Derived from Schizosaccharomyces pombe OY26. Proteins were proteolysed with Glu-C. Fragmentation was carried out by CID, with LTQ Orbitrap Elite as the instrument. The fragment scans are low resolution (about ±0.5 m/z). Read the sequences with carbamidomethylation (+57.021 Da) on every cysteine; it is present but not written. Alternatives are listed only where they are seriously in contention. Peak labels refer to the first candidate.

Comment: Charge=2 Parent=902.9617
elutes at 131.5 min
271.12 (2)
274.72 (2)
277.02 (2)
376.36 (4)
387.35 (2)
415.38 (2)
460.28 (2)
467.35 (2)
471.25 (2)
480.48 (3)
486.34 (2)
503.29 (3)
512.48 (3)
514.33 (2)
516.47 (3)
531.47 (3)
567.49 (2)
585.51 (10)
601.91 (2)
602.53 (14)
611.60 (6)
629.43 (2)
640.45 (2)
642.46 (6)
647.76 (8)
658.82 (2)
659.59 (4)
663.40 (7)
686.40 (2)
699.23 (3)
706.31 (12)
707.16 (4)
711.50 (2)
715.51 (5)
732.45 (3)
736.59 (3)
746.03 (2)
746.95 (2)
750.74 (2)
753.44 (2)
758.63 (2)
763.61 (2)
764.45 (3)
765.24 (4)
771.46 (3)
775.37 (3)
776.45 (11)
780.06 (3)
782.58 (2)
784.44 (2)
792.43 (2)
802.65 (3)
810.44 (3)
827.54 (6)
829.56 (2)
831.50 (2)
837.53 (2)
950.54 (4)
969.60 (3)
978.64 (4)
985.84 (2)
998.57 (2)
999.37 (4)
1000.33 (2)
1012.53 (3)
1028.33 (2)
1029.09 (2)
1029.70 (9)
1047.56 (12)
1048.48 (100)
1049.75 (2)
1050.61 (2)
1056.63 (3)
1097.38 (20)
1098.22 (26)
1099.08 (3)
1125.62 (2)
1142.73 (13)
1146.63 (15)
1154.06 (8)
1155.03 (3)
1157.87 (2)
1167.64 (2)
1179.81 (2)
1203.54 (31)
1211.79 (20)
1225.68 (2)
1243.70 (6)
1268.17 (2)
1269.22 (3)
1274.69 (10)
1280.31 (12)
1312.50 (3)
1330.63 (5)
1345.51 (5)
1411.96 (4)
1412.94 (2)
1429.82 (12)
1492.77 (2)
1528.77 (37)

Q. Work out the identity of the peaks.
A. y2 (277.02) | y3 (376.36) | y6 (663.40) | y7 (776.45) | y9 (978.64) | y11 (1146.63) | y12 (1203.54) | y13 (1274.69) | y15 (1492.77) | b4 (460.28) | b5 (531.47) | b6 (602.53) | b9 (827.54) | b11 (1029.70) | b12 (1142.73) | b13 (1243.70) | b15 (1429.82) | b16 (1528.77) | b5-NH3 (514.33) | b7-NH3 (642.46) | b9-NH3 (810.44) | b11-NH3 (1012.53) | b12-NH3 (1125.62) | b13-H2O (1225.68) | a5 (503.29)

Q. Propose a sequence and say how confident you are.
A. VVNFAAGPAAMITSVVEE (99%)

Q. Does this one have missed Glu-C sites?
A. 1 missed, following E17.

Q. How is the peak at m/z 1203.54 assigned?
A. m/z 1203.54 = y12; the last 12 residues (GPAAMITSVVEE), charge 1+.

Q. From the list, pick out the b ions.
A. b4, b5, b6, b9, b11, b12, b13, b15 and b16.

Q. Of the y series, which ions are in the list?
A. y2, y3, y6, y7, y9, y11, y12, y13 and y15.